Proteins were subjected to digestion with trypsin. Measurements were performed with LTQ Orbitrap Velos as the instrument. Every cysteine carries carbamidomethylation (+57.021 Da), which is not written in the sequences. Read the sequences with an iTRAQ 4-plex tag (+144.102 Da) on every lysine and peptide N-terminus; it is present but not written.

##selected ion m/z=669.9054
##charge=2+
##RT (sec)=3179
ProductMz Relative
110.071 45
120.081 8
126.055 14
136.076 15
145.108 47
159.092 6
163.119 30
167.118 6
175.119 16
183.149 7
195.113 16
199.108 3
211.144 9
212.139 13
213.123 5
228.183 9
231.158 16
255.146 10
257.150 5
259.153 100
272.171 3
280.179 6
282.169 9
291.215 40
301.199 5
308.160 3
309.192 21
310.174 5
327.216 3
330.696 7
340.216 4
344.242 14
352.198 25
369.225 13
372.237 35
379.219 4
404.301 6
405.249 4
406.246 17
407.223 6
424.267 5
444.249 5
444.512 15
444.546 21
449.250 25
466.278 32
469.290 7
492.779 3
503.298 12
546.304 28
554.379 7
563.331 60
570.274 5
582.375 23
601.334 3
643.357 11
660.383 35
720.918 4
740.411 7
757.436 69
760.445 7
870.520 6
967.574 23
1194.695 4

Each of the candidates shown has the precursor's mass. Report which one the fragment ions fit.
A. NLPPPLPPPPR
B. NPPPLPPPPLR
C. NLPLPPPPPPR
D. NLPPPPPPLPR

Option: C; peptide: NLPLPPPPPPR.

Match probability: 0.99
Annotated peaks:
175.119: y1 +R
272.171: y2 +P
369.225: y3 +P
466.278: y4 +P
563.331: y5 +P
282.169: y5 2+
660.383: y6 +P
330.696: y6 2+
757.436: y7 +P
379.219: y7 2+
870.520: y8 +L
967.574: y9 +P
259.153: b1 +N
372.237: b2 +L
469.290: b3 +P
582.375: b4 +L
255.146: y2-NH3
352.198: y3-NH3
449.250: y4-NH3
546.304: y5-NH3
643.357: y6-NH3
740.411: y7-NH3
231.158: a1
344.242: a2
554.379: a4
167.118: int(PP-CO)
183.149: int(LP-CO)
195.113: int(PP)
211.144: int(LP)
405.249: int(PLPP)